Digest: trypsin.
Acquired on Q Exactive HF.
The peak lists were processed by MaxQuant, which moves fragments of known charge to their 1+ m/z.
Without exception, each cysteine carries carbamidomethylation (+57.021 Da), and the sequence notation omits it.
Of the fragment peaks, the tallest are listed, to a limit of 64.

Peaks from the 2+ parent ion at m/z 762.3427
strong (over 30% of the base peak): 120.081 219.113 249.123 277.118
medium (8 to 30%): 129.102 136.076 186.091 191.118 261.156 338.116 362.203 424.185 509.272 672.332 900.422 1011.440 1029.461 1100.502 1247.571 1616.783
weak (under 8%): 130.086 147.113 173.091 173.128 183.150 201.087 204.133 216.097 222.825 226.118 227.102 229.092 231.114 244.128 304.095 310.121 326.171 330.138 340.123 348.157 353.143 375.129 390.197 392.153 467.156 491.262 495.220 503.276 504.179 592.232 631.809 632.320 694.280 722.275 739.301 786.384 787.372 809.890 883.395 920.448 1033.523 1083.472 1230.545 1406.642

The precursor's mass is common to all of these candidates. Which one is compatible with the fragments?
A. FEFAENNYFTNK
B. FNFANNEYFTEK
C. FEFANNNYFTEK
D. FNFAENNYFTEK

A (FEFAENNYFTNK).

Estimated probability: 99%
Peak annotations:
immonium F: 120.08
y(1)-H2O: 129.10
y(1)-NH3: 130.09
immonium Y: 136.08
y(1): 147.11
int AE-CO: 173.09
int FA-CO: 191.12
int AE: 201.09
int TN: 216.10
int FA: 219.11
int NN: 229.09
y(2)-NH3: 244.13
a(2): 249.12
y(2): 261.16
b(2): 277.12
int EFA: 348.16
y(3): 362.20
int NNY: 392.15
b(3): 424.19
y(4)-H2O: 491.26
b(4): 495.22
y(4): 509.27
y(5): 672.33
y(6): 786.38
y(7)-NH3: 883.40
y(7): 900.42
y(8): 1029.46
y(9)-NH3: 1083.47
y(9): 1100.50
y(10)-NH3: 1230.55
y(10): 1247.57